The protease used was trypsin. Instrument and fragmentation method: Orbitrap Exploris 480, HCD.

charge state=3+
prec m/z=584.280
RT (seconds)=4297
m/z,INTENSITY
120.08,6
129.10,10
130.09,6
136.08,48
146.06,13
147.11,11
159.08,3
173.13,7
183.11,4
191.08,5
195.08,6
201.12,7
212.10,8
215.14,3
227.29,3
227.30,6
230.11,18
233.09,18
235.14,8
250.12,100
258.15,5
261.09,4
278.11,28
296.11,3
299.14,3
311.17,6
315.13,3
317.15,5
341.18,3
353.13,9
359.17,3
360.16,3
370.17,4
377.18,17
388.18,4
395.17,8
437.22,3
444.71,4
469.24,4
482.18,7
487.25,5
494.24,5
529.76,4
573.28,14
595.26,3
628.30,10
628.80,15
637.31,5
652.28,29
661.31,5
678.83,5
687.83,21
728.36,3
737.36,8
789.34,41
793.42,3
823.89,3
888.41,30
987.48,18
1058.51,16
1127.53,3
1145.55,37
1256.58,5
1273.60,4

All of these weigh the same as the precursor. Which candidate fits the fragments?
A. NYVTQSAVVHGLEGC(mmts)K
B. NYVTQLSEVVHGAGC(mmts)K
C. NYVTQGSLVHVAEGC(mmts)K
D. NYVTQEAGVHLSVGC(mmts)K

A, peptide NYVTQSAVVHGLEGC(mmts)K.

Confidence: 99%
Peaks accounted for:
129.10,y1-H2O
130.09,y1-NH3
136.08,immonium Y
147.11,y1
159.08,int(SA)
173.13,int(VT-CO)
183.11,int(VT-H2O)
201.12,int(VT)
212.10,int(TQ-H2O)
230.11,int(TQ)
250.12,a2
258.15,int(SAV)
261.09,b2-NH3
278.11,b2
296.11,y2
299.14,int(TQS-H2O)
317.15,int(TQS)
353.13,y3
359.17,b3-H2O
360.16,b3-NH3
377.18,b3
388.18,int(TQSA)
395.17,y7(2+)
437.22,int(HGLE)
444.71,y8(2+)
482.18,y4
494.24,y9(2+)
529.76,y10(2+)
573.28,y11(2+)
595.26,y5
628.30,y12-H2O(2+)
628.80,y12-NH3(2+)
637.31,y12(2+)
652.28,y6
678.83,y13-H2O(2+)
687.83,y13(2+)
737.36,y14(2+)
789.34,y7
888.41,y8
987.48,y9
1058.51,y10
1127.53,y11-H2O
1145.55,y11
1256.58,y12-NH3
1273.60,y12